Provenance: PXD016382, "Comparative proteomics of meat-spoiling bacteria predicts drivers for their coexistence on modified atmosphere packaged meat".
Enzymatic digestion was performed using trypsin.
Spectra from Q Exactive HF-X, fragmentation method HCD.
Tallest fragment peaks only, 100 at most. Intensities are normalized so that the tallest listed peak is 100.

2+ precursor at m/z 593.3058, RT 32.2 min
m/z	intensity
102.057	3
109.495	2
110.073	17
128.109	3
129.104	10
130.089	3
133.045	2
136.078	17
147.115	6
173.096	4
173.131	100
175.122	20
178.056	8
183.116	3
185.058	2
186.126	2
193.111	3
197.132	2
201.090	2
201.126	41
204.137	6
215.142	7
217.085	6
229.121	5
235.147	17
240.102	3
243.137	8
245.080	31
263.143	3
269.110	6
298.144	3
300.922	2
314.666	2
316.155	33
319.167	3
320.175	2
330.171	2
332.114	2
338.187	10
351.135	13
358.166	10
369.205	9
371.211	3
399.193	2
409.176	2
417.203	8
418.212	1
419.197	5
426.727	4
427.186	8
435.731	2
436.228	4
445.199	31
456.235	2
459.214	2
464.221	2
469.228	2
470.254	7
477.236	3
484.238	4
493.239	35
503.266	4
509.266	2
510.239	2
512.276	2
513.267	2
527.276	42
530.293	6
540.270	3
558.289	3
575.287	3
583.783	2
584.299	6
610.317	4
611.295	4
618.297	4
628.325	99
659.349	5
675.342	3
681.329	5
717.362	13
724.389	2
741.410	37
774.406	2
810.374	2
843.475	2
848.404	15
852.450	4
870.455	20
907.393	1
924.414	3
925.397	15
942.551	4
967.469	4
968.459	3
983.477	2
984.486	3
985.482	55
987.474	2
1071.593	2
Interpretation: SLDEITGTGHR 99%
Chemical formula: C48H80N16O19
Calculated mass: 1184.5786 Da
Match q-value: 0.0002
Protein: Acetate kinase (ackA, A0A1D2LLN0)
Protein positions: 80-90
Organism: Brochothrix thermosphacta
Measured neutral mass: 1184.597 Da
Peaks accounted for: 102.057 immonium E, 110.073 immonium H, 173.131 a2, 175.122 y1, 183.116 b2-H2O, 197.132 internal IT-H2O, 201.126 b2, 215.142 internal IT, 217.085 internal DE-CO, 229.121 internal LD, 243.137 internal EI, 245.080 internal DE, 298.144 b3-H2O, 314.666 y6^2, 316.155 b3, 358.166 internal LDE, 369.205 y3, 371.211 y7^2, 417.203 a4, 426.727 y8-H2O^2, 427.186 b4-H2O, 435.731 y8^2, 445.199 b4, 459.214 internal DEIT, 470.254 y4, 484.238 y9-H2O^2, 509.266 y5-H2O, 527.276 y5, 530.293 a5, 540.270 b5-H2O, 558.289 b5, 584.299 prec-H2O^2, 610.317 y6-H2O, 611.295 y6-NH3, 628.325 y6, 724.389 y7-NH3, 741.410 y7, 852.450 y8-H2O, 870.455 y8, 967.469 y9-H2O, 968.459 y9-NH3, 985.482 y9
Further peaks fit a co-eluting peptide: TVHMVDVNDR (2+), giving 338.187 b3, 469.228 b4, 503.266 y4, 618.297 y5, 717.362 y6, 848.404 y7